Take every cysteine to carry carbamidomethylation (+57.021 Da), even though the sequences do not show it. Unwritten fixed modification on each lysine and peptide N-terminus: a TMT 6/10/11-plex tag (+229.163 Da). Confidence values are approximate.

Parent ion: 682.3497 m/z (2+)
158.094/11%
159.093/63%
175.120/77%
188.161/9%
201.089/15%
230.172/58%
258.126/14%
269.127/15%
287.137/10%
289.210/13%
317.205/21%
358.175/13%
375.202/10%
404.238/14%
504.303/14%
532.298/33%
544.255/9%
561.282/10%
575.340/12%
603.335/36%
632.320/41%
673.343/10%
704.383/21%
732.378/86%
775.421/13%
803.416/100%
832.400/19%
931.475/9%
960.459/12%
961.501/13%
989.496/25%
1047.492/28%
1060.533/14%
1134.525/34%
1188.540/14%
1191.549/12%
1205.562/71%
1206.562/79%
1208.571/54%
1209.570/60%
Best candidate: SSQAEAWAER
Posterior probability: 0.99
Modified residues: only the fixed ones
Chemical formula: C55[13C]4H91N16[15N]O20
Monoisotopic mass: 1362.6731 Da
Explained intensity: 70%
Bond coverage: 9 of 9
Source protein: tRNA threonylcarbamoyladenosine biosynthesis protein TsaE (Dhaf_1390, B8G2C8)
Taxon: Desulfitobacterium hafniense
Specificity: one end was not made by the enzyme
Explained peaks:
175.120	y(1) +R
375.202	y(3) +AE
561.282	y(4) +W
632.320	y(5) +A
832.400	y(7) +AE
960.459	y(8) +Q
1047.492	y(9) +S
317.205	b(1) +S
404.238	b(2) +S
532.298	b(3) +Q
603.335	b(4) +A
732.378	b(5) +E
803.416	b(6) +A
989.496	b(7) +W
1060.533	b(8) +A
158.094	y(1)-NH3
287.137	y(2)-NH3
358.175	y(3)-NH3
544.255	y(4)-NH3
289.210	a(1)
504.303	a(3)
575.340	a(4)
704.383	a(5)
775.421	a(6)
961.501	a(7)
673.343	precursor-H2O++
201.089	AE internal
258.126	AW internal
159.093	imm W
230.172	tag ion

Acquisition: Sample from Desulfitobacterium hafniense DCB-2. Protease: trypsin. MS/MS on Orbitrap Fusion Lumos, fragmentation by HCD.